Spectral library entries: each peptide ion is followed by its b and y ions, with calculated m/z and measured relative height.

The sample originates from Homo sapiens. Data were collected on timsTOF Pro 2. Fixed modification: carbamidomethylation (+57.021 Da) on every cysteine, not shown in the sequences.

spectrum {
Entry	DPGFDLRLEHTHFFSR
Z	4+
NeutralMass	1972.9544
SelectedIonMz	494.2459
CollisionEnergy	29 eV
#Product m/z	rel_int	annotation
397.701	100.0	y6++
417.177	60.1	b4
466.230	50.5	y7++
409.219	39.9	y3
693.347	27.7	y5
556.288	25.0	y4
}

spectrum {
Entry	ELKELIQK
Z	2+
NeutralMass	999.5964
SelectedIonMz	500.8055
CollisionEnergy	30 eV
#Product m/z	rel_int	annotation
630.382	100.0	y5
758.477	83.6	y6
371.229	59.1	b3
501.340	56.7	y4
388.255	36.7	y3
854.498	35.8	b7
726.440	32.7	b6
613.356	30.0	b5
275.171	27.3	y2
871.561	17.3	y7
500.271	14.2	b4
}

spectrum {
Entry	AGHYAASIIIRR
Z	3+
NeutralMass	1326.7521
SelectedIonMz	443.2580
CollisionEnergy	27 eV
#Product m/z	rel_int	annotation
450.293	100.0	y8++
600.354	89.9	y10++
531.825	82.7	y9++
557.388	66.1	y4
444.304	57.7	y3
628.865	50.0	y11++
670.472	50.0	y5
757.504	41.1	y6
442.735	40.5	b9++
899.578	36.3	y8
828.541	34.5	y7
379.256	32.2	y6++
771.378	11.9	b8
}

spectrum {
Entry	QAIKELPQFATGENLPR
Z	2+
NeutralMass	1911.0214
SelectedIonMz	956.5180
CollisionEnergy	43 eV
#Product m/z	rel_int	annotation
786.410	100.0	y7
857.448	98.2	y8
685.363	75.9	y6
570.325	73.2	b5
1132.575	58.1	y10
272.172	54.4	y2
1004.516	51.8	y9
499.299	49.1	y4
1229.627	48.2	y11
1342.711	46.4	y12
683.409	44.7	b6
1471.754	42.0	y13
}

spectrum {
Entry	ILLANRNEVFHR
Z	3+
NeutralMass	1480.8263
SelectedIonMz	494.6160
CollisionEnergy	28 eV
#Product m/z	rel_int	annotation
628.336	100.0	y10++
684.878	90.1	y11++
571.794	35.9	y9++
536.276	26.8	y8++
459.246	25.7	y3
227.175	23.9	b2
1023.595	19.0	b9
801.400	17.6	y6
558.315	17.2	y4
924.526	13.0	b8
}

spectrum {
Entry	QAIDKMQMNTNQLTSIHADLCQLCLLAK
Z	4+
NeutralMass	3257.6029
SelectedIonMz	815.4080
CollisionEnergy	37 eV
#Product m/z	rel_int	annotation
977.977	100.0	b17++
559.807	81.2	y9++
702.324	77.5	b12++
928.492	76.8	y16++
1060.491	73.9	b9
815.408	71.0	b7
992.521	69.6	y17++
473.728	62.3	b8++
1005.522	62.3	y8
581.273	60.2	b10++
1222.608	58.0	y21++
638.295	57.2	b11++
604.349	55.8	y5
1049.543	55.8	y18++
1161.539	55.1	b10
530.749	52.9	b9++
946.448	50.0	b8
871.950	47.1	y15++
717.433	40.6	y6
845.491	39.1	y7
313.187	38.4	b3
1100.067	37.7	y19++
1118.606	37.0	y9
687.349	35.5	b6
1157.088	15.9	y20++
1233.633	15.9	y10
1271.596	15.9	b22++
}

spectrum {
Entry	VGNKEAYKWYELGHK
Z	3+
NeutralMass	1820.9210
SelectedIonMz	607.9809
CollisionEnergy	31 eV
#Product m/z	rel_int	annotation
712.354	100.0	y11++
684.833	91.4	b11++
1060.557	85.1	y8
599.315	78.8	b6
861.934	78.8	y14++
538.780	65.3	b9++
528.278	63.8	b5
838.415	59.9	b14++
746.383	50.4	y6
466.735	46.5	y7++
890.473	46.5	b8
1538.764	46.5	b13
776.401	45.7	y12++
932.462	37.0	y7
762.378	34.6	b7
454.277	33.1	y4
583.320	25.2	y5
1423.700	24.4	y11
341.193	19.7	y3
}

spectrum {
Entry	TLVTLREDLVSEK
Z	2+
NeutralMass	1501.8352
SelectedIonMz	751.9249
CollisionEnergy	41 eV
#Product m/z	rel_int	annotation
462.256	100.0	y4
575.340	48.4	y5
1041.594	47.8	b9
276.155	41.6	y2
363.187	37.3	y3
1227.694	32.3	b11
975.511	30.4	y8
215.139	26.7	b2
1189.642	24.8	y10
1140.662	23.6	b10
1356.737	11.2	b12
928.510	6.8	b8
}

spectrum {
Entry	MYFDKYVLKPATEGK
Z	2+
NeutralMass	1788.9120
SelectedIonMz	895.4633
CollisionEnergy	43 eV
#Product m/z	rel_int	annotation
730.409	100.0	y7
942.562	42.7	y9
602.314	39.3	y6
685.301	38.2	b5
1105.625	37.6	y10
434.225	36.5	y4
1188.612	34.3	b9
947.433	32.6	b7
1348.747	32.6	y12
295.111	29.2	b2
848.365	24.7	b6
843.493	20.8	y8
557.206	13.5	b4
1060.517	6.7	b8
}

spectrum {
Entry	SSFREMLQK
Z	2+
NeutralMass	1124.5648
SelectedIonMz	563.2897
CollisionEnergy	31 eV
#Product m/z	rel_int	annotation
607.283	100.0	b5
851.408	94.1	b7
648.339	91.7	y5
478.241	83.5	b4
979.467	82.4	b8
388.255	72.9	y3
738.324	61.2	b6
951.508	44.7	y7
}

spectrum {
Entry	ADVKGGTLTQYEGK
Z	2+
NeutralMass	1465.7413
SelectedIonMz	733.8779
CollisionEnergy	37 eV
#Product m/z	rel_int	annotation
838.430	100.0	y7
1053.521	100.0	y10
333.177	95.8	y3
414.235	82.1	b4
471.256	80.0	b5
725.346	80.0	y6
624.299	79.0	y5
496.240	70.5	y4
843.457	60.0	b9
1134.579	50.5	b11
996.500	49.5	y9
742.409	48.4	b8
1280.684	46.3	y12
1181.616	42.1	y11
939.478	31.6	y8
971.516	23.2	b10
1263.622	20.0	b12
}

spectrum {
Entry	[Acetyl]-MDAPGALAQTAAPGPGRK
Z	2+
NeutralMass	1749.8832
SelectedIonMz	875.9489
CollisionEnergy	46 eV
#Product m/z	rel_int	annotation
682.399	100.0	y7
1166.664	70.9	y12
457.288	66.4	y4
1053.580	63.4	y11
611.362	58.9	y6
982.543	58.9	y10
514.197	57.5	b5
457.175	56.0	b4
1294.723	50.7	y14
585.234	50.0	b6
698.318	47.8	b7
514.310	45.5	y5
769.355	45.5	b8
289.085	43.3	b2
360.122	39.6	b3
1237.701	32.1	y13
1391.775	26.9	y15
854.484	20.9	y9
1294.610	17.9	b14
753.437	14.9	y8
998.461	14.9	b10
}

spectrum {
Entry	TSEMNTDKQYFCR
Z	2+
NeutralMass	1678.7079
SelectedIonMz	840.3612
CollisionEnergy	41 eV
#Product m/z	rel_int	annotation
779.288	100.0	b7
645.281	72.6	y4
901.435	48.2	y6
318.130	47.6	b3
482.218	40.8	y3
664.261	36.6	b6
1198.505	34.8	b10
1117.510	31.1	y8
773.340	29.3	y5
907.383	28.7	b8
1035.441	25.0	b9
1362.593	17.1	y10
1505.604	17.1	b12
1016.462	11.0	y7
1231.552	6.1	y9
}

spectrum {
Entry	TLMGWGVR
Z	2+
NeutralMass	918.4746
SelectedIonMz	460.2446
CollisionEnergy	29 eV
#Product m/z	rel_int	annotation
705.350	100.0	y6
331.209	35.1	y3
215.139	28.5	b2
574.310	26.1	y5
818.434	22.7	y7
517.288	22.3	y4
745.370	8.6	b7
}